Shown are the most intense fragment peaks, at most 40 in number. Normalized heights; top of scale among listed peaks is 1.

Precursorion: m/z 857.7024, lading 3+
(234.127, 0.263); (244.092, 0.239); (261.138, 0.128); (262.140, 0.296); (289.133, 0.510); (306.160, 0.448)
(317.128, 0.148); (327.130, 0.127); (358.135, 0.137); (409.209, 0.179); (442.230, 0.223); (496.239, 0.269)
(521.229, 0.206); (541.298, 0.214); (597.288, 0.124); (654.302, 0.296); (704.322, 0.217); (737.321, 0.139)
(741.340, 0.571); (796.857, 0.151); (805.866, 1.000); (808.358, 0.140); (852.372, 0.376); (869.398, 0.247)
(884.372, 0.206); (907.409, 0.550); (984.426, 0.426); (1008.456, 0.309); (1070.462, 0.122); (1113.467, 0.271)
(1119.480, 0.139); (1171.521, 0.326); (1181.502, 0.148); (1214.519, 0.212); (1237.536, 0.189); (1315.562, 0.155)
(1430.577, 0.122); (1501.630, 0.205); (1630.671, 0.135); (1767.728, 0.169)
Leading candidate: WFDNQIHEADTTEDQSGTSFDK, probability 0.99
PTMs: none
Mass error: +0.8 ppm
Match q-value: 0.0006
Protein: Sodium/potassium-transporting ATPase subunit alpha-3 (Atp1a3, Q6PIC6)
Position in protein: 382-403
Measured neutral mass: 2570.085 Da
Specificity: one end was not made by the enzyme
Order taken from the database: W1-F2, D3-I6, D21-K22
Fragment assignments: 741.340: y7; 306.160: a2; 984.426: y9; 852.372: y8-NH3; 262.140: y2; 654.302: y6; 1113.467: y10; 496.239: y4; 869.398: y8; 244.092: int(DQ); 1214.519: y11; 884.372: y16²⁺; 1501.630: y14; 409.209: y3; 1767.728: y16; 1315.562: y12; 1119.480: y20²⁺; 358.135: int(DNQ); 1630.671: y15; 597.288: y5; 1070.462: b8; 1430.577: y13

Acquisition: The sample analysed here came from Mus musculus. Sample conditions: genotype: wild type. Protease: trypsin. MS2 spectra: HCD, acquired on Q Exactive Plus.